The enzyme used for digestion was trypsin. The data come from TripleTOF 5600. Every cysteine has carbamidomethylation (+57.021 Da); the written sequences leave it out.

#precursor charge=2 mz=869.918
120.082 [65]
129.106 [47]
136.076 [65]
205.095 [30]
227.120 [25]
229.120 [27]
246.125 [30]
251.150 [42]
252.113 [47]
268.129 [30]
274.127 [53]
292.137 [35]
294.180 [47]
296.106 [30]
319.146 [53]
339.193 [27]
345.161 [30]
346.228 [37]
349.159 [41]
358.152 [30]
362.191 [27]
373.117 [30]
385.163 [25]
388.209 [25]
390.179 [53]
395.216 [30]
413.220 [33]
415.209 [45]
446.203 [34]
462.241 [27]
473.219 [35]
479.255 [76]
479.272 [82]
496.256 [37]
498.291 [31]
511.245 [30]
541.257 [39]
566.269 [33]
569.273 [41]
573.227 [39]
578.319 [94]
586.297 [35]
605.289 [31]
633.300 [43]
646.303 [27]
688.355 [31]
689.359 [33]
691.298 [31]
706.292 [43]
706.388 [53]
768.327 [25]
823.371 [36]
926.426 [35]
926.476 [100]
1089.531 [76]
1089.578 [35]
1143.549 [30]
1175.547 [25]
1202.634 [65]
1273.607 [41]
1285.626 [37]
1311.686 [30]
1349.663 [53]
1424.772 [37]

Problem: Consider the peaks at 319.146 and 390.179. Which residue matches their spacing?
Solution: Peak-to-peak difference 71.033; matches alanine (A), residue mass 71.037.

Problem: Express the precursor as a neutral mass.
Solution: It comes to 1737.821 Da, via (m/z − 1.00728) × 2.

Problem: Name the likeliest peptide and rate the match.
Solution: FGNAM[Oxidation]LYGYQVGQFK, 99%

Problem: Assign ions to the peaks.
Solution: 120.082 = immonium F, 136.076 = immonium Y, 205.095 = b2, 294.180 = y2, 319.146 = b3, 390.179 = b4, 462.241 = y4-NH3, 479.255 = y4, 578.319 = y5, 586.297 = b6-CH4SO, 689.359 = y6-NH3, 706.388 = y6, 926.476 = y8, 1089.531 = y9, 1202.634 = y10, 1349.663 = y11

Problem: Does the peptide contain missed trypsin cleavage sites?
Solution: No missed cleavages.

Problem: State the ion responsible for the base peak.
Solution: For m/z 926.476, the assignment is y8: the last 8 residues (GYQVGQFK), charge 1+.